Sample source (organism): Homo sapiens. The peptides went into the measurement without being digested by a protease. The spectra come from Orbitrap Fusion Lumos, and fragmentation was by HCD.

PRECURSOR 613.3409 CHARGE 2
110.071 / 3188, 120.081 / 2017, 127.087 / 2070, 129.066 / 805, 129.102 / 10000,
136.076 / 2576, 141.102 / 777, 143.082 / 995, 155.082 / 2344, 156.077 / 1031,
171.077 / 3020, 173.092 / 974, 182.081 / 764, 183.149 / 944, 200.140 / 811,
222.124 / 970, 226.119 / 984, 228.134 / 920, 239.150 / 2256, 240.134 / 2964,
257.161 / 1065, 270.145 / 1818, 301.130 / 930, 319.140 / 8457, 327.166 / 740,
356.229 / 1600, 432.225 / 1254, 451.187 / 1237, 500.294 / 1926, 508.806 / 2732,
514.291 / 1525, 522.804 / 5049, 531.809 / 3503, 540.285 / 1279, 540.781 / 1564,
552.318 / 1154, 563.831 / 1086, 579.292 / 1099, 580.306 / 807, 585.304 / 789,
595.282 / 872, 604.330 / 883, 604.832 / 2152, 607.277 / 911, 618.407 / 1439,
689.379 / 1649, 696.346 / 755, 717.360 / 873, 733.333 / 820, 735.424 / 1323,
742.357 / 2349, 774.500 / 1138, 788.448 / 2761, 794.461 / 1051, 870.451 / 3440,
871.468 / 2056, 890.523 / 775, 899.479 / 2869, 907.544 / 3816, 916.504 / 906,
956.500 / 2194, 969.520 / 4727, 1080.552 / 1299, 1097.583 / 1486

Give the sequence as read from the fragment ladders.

Neutral mass 1224.667 Da (precursor m/z 613.3409, 2+).

y ions: C-terminus first, starting mass water plus a proton (19.018):
y1 182.081: +163.063 = Y
y2 319.140: +137.059 = H
y3 432.225: +113.085 = L/I
y4 579.292: +147.067 = F
y5 742.357: +163.065 = Y
y6 870.451: +128.094 = K
y7 969.520: +99.069 = V
y8 1097.583: +128.063 = Q
Intact peptide (MH+) less the final y ion: 128.09 = K

Reading the b ions from the N-terminus, with a proton (1.007) as the start:
b2 257.161: +256.154 = possibly K + Q
b3 356.229: +99.068 = V
b ion 794.461: +438.232 = an open gap
b ion 907.544: +113.083 = L/I
From the last b ion up to MH+ less water: 300.12 = possibly H + Y, or N + W

The match is the peptide KQVKYFIHY. Its calculated mass is 1224.666 Da. Telling L from I takes more than these masses.

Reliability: secure, 99%
Annotated peaks:
110.071 imm. H
120.081 imm. F
136.076 imm. Y
182.081 y1
200.140 internal QV-CO
228.134 internal QV
239.150 b2-H2O
240.134 b2-NH3
257.161 b2
301.130 y2-H2O
319.140 y2
356.229 b3
432.225 y3
514.291 b8-NH3++
522.804 b8++
540.781 y8-NH3++
552.318 internal KYFI
579.292 y4
604.330 precursor-H2O++
604.832 precursor-NH3++
742.357 y5
794.461 b6
870.451 y6
907.544 b7
969.520 y7
1080.552 y8-NH3
1097.583 y8